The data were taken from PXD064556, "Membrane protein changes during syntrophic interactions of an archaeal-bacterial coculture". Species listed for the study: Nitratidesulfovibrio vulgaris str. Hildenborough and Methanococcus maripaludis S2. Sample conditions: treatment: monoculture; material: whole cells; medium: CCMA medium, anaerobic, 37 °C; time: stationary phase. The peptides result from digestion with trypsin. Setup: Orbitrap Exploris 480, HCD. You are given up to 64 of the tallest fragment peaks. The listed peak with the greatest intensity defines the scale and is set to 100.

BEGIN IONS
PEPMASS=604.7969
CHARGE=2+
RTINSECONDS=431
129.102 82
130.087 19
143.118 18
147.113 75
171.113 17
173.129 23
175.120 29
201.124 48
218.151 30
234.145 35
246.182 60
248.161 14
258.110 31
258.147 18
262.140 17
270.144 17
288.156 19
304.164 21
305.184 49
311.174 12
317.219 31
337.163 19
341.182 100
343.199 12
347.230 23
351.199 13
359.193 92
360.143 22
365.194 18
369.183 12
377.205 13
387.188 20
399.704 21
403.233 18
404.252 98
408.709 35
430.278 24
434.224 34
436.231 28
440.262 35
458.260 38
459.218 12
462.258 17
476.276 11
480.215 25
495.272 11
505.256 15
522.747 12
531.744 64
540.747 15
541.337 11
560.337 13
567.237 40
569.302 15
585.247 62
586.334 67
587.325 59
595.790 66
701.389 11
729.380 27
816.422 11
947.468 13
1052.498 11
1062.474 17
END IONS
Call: RPSPGPHSMDK (very high)
Mods: none
Precursor error: +2.0 ppm
Matched intensity: 28%
Bond coverage: 6 of 10
Protein match: Small ribosomal subunit protein eS4 (rps4e, P62428)
Residues: 31-41
Species: Methanococcus maripaludis
Termini: one end was not made by the enzyme
Fragment annotation: 147.113 = y_1 +K; 262.140 = y_2 +D; 480.215 = y_4 +SM; 1052.498 = y_10; 495.272 = b_5; 729.380 = b_7 +PH; 365.194 = b_7++; 816.422 = b_8 +S; 408.709 = b_8++; 947.468 = b_9 +M; 1062.474 = b_10 +D; 531.744 = b_10++; 129.102 = y_1-H2O; 130.087 = y_1-NH3; 288.156 = b_6-NH3++; 399.704 = b_8-H2O++; 522.747 = b_10-H2O++; 701.389 = a_7; 595.790 = p-H2O++